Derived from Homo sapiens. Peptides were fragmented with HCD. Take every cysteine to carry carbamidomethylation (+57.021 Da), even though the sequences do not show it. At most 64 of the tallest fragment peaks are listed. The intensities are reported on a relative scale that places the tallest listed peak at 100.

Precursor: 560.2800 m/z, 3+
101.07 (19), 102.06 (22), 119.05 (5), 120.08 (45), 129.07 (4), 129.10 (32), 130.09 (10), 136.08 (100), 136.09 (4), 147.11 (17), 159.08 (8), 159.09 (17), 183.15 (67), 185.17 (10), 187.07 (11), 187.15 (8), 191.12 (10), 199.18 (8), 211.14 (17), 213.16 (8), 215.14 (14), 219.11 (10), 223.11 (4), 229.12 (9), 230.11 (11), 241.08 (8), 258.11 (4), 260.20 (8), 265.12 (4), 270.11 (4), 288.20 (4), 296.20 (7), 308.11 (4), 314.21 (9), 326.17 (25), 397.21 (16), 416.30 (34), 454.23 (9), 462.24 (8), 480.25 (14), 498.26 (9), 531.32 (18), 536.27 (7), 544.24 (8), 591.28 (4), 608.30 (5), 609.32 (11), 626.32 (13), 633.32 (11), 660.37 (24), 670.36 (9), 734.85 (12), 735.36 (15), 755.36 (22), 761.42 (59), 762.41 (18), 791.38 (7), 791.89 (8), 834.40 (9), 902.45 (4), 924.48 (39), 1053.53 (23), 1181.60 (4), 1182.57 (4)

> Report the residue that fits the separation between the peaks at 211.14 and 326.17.
The difference is 115.03, which corresponds to aspartate (D), residue mass 115.03.

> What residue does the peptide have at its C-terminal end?
That is lysine (K).

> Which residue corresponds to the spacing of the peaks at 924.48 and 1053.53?
A gap of 129.05 fits glutamate (E), residue mass 129.04.

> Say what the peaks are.
101.07  immonium Q
102.06  immonium E
129.10  y1-H2O
130.09  y1-NH3
136.08  immonium Y
147.11  y1
159.08  internal DA-CO
183.15  a2
187.07  internal DA
211.14  b2
229.12  internal LD
230.11  internal TQ
258.11  internal QE
265.12  internal YT
326.17  b3
397.21  b4
416.30  y3
454.23  y7-NH3++
480.25  b5-H2O
498.26  b5
531.32  y4
591.28  y9++
608.30  b6-H2O
626.32  b6
660.37  y5
734.85  y12++
735.36  y12++ 13C
755.36  b7
761.42  y6
791.38  y13++
791.89  y13++ 13C
924.48  y7
1053.53  y8
1181.60  y9

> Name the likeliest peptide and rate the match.
1. PLDATQEYTEDLRK (99%)

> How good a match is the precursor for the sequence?
The error is -1.7 ppm relative to the theoretical m/z of 560.2809.

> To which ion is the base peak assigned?
Ion: immonium Y. m/z: 136.08. Corresponds to the immonium ion of tyrosine.

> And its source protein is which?
Golgi-resident adenosine 3',5'-bisphosphate 3'-phosphatase (BPNT2, Q9NX62), residues 175 to 188.

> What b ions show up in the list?
b2, b3, b4, b5, b6 and b7.